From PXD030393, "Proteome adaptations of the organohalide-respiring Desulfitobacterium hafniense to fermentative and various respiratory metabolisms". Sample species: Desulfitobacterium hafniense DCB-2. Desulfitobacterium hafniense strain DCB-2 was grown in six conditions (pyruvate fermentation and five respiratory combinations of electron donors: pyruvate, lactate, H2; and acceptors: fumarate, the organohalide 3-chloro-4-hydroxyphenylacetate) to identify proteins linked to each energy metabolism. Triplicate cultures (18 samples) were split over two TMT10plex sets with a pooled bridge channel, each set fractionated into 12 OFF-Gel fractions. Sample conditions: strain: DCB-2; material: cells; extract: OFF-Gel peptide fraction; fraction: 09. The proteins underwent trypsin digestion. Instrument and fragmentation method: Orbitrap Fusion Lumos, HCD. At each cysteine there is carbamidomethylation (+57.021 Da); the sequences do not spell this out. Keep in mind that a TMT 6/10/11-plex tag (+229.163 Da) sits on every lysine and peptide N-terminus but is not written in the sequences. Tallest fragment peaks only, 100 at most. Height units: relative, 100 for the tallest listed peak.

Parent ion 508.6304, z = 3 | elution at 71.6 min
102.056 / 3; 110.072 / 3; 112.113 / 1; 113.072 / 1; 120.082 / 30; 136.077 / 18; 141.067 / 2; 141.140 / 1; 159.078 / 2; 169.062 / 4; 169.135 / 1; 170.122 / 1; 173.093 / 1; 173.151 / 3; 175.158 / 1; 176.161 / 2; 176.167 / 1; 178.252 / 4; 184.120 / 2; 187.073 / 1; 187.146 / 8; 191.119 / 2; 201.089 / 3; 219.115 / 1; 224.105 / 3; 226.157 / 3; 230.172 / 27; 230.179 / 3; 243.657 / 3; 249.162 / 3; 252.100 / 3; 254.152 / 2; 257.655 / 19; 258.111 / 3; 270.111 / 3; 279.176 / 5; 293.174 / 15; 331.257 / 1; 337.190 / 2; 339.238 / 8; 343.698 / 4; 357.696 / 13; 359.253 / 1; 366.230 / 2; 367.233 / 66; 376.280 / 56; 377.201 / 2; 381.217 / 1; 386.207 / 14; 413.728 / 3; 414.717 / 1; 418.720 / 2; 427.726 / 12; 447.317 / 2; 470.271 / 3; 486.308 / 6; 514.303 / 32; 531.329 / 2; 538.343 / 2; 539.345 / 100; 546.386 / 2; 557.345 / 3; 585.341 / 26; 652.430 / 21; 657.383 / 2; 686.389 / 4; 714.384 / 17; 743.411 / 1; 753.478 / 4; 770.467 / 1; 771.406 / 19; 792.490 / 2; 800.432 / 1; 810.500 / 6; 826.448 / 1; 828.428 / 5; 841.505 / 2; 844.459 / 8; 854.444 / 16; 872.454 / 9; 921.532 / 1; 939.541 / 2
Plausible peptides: {"HFAEGTLYK": "99%"}
Modified residues: only the fixed ones; Precursor error: +9.4 ppm; Intensity explained: 87%; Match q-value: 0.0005; Species: Desulfitobacterium hafniense; Neutral mass: 1522.869 Da
Peak labels:
376.280  y1
539.345  y2
652.430  y3
753.478  y4
810.500  y5
939.541  y6
470.271  y6++
367.233  b1
184.120  b1++
514.303  b2
257.655  b2++
585.341  b3
293.174  b3++
714.384  b4
357.696  b4++
771.406  b5
386.207  b5++
872.454  b6
359.253  y1-NH3
792.490  y5-H2O
921.532  y6-H2O
377.201  b5-H2O++
854.444  b6-H2O
427.726  b6-H2O++
339.238  a1
486.308  a2
557.345  a3
686.389  a4
743.411  a5
844.459  a6
141.067  int GT-H2O
159.078  int GT
169.062  int EG-H2O
173.093  int AE-CO
187.073  int EG
191.119  int FA-CO
201.089  int AE
219.115  int FA
258.111  int AEG
102.056  Imm-E
110.072  Imm-H
120.082  Imm-F
136.077  Imm-Y
230.172  tag ion